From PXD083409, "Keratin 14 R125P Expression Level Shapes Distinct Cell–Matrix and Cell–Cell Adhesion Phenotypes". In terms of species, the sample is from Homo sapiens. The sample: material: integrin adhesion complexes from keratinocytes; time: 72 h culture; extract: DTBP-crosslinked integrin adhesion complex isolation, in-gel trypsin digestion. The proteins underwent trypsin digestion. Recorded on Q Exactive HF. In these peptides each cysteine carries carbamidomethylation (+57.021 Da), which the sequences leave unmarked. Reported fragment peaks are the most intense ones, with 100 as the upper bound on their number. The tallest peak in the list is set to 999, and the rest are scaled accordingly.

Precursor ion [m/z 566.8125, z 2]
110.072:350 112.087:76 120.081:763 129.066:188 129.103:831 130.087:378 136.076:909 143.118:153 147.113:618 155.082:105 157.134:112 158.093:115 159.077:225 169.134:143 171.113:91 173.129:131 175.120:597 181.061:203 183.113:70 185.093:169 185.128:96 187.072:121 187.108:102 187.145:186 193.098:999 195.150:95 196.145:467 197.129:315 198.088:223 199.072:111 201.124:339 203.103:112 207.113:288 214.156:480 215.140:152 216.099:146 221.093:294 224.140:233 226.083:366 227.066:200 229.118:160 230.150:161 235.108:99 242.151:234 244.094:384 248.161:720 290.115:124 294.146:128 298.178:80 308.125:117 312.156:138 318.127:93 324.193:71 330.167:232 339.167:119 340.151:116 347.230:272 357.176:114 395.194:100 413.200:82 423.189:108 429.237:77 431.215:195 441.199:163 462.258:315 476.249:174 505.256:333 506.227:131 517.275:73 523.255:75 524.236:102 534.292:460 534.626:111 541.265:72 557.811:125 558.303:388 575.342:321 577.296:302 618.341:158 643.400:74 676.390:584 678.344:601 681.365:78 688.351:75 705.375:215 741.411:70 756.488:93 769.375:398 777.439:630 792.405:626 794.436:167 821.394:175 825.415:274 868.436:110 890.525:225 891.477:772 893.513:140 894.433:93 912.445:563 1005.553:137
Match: QIVSSIGLCR
Match probability: 99%
PTMs: only the fixed ones; Chemical formula: C47H85N15O15S; Error: +3.0 ppm; Intensity explained: 19%; Cleavages seen: 6 of 9; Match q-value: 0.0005; Species: Homo sapiens; Observed mass: 1131.610 Da
Labelled peaks:
immonium R-NH3: 112.09
y1-NH3: 158.09
y1: 175.12
a2: 214.16
b2-H2O: 224.14
b2: 242.15
y2-NH3: 318.13
b3-NH3: 324.19
y3-NH3: 431.22
y4: 505.26
p-H2O++: 557.81
p-NH3++: 558.30
y5: 618.34
y6-NH3: 688.35
y6: 705.38
y7: 792.41
y8: 891.48